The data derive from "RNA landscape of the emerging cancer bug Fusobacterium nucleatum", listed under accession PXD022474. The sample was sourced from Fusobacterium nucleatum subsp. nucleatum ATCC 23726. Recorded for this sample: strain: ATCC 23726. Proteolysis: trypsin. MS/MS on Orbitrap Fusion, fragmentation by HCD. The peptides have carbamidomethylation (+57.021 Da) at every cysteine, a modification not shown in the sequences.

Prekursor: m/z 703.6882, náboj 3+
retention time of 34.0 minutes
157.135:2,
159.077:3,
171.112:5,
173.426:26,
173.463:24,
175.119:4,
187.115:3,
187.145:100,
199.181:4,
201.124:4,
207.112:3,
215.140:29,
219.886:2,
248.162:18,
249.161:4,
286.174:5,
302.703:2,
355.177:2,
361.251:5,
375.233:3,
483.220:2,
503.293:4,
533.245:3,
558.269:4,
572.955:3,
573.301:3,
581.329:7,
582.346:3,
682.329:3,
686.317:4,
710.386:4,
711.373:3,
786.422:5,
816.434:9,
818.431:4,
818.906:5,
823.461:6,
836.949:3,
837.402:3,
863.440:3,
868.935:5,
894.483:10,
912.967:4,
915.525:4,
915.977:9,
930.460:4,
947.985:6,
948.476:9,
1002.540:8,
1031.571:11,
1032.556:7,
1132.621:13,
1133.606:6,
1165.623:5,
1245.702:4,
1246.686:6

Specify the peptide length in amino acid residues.
Number of residues: 20.

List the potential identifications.
#1 TIASTGM[Oxidation]DALTHAIEGYITK (confidence 99%)

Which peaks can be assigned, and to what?
  159.077 int AS
  187.145 a2+
  215.140 b2+
  248.162 y2+
  286.174 b3+
  361.251 y3+
  581.329 y5+
  710.386 y6+
  823.461 y7+
  868.935 y16++
  894.483 y8+
  915.977 y18-CH4SO++
  947.985 y18++
  1031.571 y9+
  1132.621 y10+
  1245.702 y11+